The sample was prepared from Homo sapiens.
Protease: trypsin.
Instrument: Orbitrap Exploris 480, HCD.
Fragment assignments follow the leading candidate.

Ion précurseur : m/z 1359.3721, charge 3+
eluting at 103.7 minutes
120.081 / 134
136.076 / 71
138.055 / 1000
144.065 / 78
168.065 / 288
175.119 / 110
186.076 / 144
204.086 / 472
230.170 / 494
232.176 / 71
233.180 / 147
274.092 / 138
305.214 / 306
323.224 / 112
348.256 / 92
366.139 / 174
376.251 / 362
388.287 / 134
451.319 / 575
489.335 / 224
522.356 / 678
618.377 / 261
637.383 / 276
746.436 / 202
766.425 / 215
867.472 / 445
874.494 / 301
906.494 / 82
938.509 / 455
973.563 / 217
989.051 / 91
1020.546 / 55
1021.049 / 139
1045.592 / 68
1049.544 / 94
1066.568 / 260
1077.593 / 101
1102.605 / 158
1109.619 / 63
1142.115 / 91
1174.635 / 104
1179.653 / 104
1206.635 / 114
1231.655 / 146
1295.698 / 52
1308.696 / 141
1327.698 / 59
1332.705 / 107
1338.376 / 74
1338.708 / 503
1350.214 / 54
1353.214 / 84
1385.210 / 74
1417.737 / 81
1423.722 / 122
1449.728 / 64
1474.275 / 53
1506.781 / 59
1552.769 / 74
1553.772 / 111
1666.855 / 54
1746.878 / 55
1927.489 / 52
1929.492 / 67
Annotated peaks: 522.36 (y2) | 451.32 (y1) | 938.51 (y6) | 867.47 (y5) | 376.25 (b1) | 305.21 (cleaved tag) | 874.49 (b5) | 637.38 (y3) | 618.38 (b3) | 1066.57 (y7) | 489.34 (b2) | 973.56 (b6) | 766.43 (y4) | 746.44 (b4) | 1102.61 (b7) | 1231.66 (b8) | 1308.70 (y9) | 1423.72 (y10) | 1553.77 (y11 M+1) | 1179.65 (y8) | 1049.54 (y7-NH3) | 348.26 (a1) | 1552.77 (y11) | 1020.55 (b12++)
ID: (+304.21)-ALEQQVEEM(+15.99)K(+304.21)TQLEELEDELQATEDAK(+304.21) (confidence 0.99)
Modified residues: a TMTpro tag on the N-terminus, oxidation on M9, a TMTpro tag on K10 and a TMTpro tag on K27
Monoisotopic mass: 4075.0976 Da
Error: -0.8 ppm
Share of listed intensity explained: 50%
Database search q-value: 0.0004
Protein: Myosin-9 (MYH9, P35579)
Location: 1529-1555
Organism: Homo sapiens
Residues whose order the peaks leave open: M9-Q12, L13-L16